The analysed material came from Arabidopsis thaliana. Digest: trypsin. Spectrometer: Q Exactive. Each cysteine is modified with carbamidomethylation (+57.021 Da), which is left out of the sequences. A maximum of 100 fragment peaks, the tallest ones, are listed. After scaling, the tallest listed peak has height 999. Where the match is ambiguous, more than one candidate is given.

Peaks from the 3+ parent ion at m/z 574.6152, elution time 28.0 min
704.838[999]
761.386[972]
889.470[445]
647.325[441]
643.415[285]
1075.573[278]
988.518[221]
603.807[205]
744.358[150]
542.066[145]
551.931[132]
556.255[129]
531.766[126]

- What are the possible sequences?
  AELDSMSVQKEEVEK
Assignment confidence: 0.99

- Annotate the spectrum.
  889.470 y7; 988.518 y8; 1075.573 y9; 603.807 y10^2+; 647.325 y11^2+; 704.838 y12^2+; 761.386 y13^2+

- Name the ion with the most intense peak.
  At m/z 704.838 the ion is y12^2+, which denotes the last 12 residues (DSMSVQKEEVEK), charge 2+.